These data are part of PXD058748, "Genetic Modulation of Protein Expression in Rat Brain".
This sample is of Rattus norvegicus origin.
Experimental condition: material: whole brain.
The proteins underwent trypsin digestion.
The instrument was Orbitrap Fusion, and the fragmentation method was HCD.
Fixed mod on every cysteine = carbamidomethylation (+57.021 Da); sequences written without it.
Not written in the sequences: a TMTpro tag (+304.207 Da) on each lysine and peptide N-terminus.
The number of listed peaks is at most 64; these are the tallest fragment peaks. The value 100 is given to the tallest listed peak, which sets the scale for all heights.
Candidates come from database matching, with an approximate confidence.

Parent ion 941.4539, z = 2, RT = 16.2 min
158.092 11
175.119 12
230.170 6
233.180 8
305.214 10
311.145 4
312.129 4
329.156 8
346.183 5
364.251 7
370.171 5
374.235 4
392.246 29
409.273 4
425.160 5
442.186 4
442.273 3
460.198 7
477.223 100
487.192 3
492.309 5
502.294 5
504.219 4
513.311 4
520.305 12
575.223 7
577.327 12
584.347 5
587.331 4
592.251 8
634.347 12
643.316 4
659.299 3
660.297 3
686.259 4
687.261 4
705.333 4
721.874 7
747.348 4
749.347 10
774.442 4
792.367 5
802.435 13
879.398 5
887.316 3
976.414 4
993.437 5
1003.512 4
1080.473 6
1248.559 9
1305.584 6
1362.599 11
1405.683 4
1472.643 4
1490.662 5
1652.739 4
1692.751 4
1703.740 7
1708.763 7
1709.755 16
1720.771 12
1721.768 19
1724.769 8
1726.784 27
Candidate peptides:
  SQGGPASNSSLDMNGR [0.99]
Molecular formula: C68[13C]7H125N23[15N]2O29S
Calculated monoisotopic mass: 1880.8971 Da
Precursor error: -2.1 ppm
Backbone bonds with an ion: 13 of 15
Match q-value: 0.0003
Protein match: calcium/calmodulin-dependent protein kinase (Camkk2, F1LPT4)
Organism: Rattus norvegicus
Neutral mass: 1880.893 Da
Stretches of unproven order: P5-A6, N14-G15
Identified fragments: 158.092: y1-17, 175.119: y1, 305.214: intact tag, 329.156: y3-17, 346.183: y3, 364.251: a1, 370.171: int PASN, 392.246: b1, 460.198: y4-17, 477.223: y4, 492.309: a2, 502.294: b2-18, 520.305: b2, 575.223: y5-17, 577.327: b3, 592.251: y5, 634.347: b4, 705.333: y6, 774.442: a6, 792.367: y7, 802.435: b6, 879.398: y8, 976.414: y9-17, 993.437: y9, 1003.512: b8, 1080.473: y10, 1248.559: y12, 1305.584: y13, 1362.599: y14, 1405.683: b12, 1472.643: y15-18, 1490.662: y15